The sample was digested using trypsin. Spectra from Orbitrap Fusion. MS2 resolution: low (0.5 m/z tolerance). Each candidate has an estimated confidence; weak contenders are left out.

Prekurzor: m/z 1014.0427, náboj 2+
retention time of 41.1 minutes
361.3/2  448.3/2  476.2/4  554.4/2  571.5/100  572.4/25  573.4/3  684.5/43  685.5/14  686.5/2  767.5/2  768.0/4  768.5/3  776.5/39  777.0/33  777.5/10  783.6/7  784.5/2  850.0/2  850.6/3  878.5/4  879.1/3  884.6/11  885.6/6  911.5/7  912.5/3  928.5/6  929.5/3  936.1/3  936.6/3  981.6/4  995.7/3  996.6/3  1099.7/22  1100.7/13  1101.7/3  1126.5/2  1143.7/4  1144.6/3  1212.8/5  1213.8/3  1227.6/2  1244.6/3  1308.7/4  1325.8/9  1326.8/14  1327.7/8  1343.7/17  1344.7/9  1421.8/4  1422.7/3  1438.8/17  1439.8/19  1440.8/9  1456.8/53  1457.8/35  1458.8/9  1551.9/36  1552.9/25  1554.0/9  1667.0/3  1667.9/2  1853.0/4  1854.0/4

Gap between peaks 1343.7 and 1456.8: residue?
The peaks are 113.1 apart, matching leucine or isoleucine (L/I) with residue mass 113.1.

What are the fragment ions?
361.3 -> y2 | 448.3 -> a5 | 476.2 -> b5 | 554.4 -> y4-NH3 | 571.5 -> y4 | 572.4 -> y4 13C | 684.5 -> y5 | 685.5 -> y5 13C | 776.5 -> y13^2 | 783.6 -> y6 | 784.5 -> y6 13C | 850.0 -> y14^2 | 878.5 -> y15^2 | 884.6 -> y7 | 885.6 -> y7 13C | 911.5 -> b9-NH3 | 912.5 -> b9-NH3 13C | 928.5 -> b9 | 929.5 -> b9 13C | 936.1 -> y16^2 | 995.7 -> y8-NH3 | 1099.7 -> y9 | 1100.7 -> y9 13C | 1126.5 -> b11-NH3 | 1143.7 -> b11 | 1144.6 -> b11 13C | 1212.8 -> y10 | 1213.8 -> y10 13C | 1227.6 -> b12-NH3 | 1244.6 -> b12 | 1325.8 -> b13-H2O | 1326.8 -> y11 | 1327.7 -> y11 13C | 1343.7 -> b13 | 1344.7 -> b13 13C | 1438.8 -> b14-H2O | 1439.8 -> b14-NH3 | 1440.8 -> b14-NH3 13C | 1456.8 -> b14 | 1457.8 -> b14 13C | 1551.9 -> y13 | 1552.9 -> y13 13C | 1667.0 -> b16 | 1667.9 -> b16 13C

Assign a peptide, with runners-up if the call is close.
1) GVDGFPQNLSQTVLPLWR | 0.99

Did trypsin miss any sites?
The peptide contains none.

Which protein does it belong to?
Extracellular solute-binding protein, family 5 (Blon_2012, B7GUD3, Bifidobacterium longum), residues 532 to 549.

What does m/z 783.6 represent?
m/z 783.6 is y6: the last 6 residues (VLPLWR), charge 1+.